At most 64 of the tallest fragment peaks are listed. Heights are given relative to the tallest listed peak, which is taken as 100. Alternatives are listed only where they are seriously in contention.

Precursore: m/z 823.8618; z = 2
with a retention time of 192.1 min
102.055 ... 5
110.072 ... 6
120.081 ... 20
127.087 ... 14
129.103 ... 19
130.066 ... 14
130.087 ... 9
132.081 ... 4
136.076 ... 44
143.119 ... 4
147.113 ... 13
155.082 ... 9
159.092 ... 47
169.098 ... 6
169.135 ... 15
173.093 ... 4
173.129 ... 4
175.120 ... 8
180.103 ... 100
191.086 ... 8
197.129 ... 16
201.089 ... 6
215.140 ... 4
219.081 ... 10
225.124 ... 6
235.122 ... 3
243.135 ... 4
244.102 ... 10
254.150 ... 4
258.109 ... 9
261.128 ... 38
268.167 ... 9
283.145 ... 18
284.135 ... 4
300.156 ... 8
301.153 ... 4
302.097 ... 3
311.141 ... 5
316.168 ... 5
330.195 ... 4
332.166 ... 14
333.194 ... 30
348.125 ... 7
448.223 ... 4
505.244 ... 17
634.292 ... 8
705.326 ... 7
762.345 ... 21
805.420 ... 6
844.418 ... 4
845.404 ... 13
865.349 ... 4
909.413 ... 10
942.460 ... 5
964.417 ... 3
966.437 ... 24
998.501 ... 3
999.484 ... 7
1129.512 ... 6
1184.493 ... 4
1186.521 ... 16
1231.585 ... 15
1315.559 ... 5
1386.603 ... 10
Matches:
* LM(ox)AEGYGFGAEGDWK: 0.99
Mods: oxidation on M2; Theoretical neutral mass: 1645.7083 Da; Error: +0.5 ppm; Share of listed intensity explained: 57%; Backbone bonds with an ion: 12 of 14; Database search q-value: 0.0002; Observed mass: 1645.709 Da; Order not shown by the fragments: L1-M2, G5-Y6
What each peak is: 102.055 is immonium E | 120.081 is immonium F | 129.103 is y1-H2O | 130.087 is y1-NH3 | 136.076 is immonium Y | 147.113 is y1 | 159.092 is immonium W | 173.093 is internal-AE-CO | 191.086 is internal-M(ox)A-CO | 197.129 is b2-CH4SO | 201.089 is internal-AE | 219.081 is internal-M(ox)A | 258.109 is internal-AEG | 261.128 is b2 | 268.167 is b3-CH4SO | 316.168 is y2-NH3 | 332.166 is b3 | 333.194 is y2 | 348.125 is internal-M(ox)AE | 448.223 is y3 | 505.244 is y4 | 634.292 is y5 | 705.326 is y6 | 762.345 is y7 | 909.413 is y8 | 966.437 is y9 | 1186.521 is y11 | 1315.559 is y12 | 1386.603 is y13

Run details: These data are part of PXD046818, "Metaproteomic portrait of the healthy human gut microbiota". Sample details: organism: human gut metagenome; material: feces; clinical group: healthy. Digest: trypsin. The peptide ions were fragmented by HCD; the mass spectrometer was orbitrap.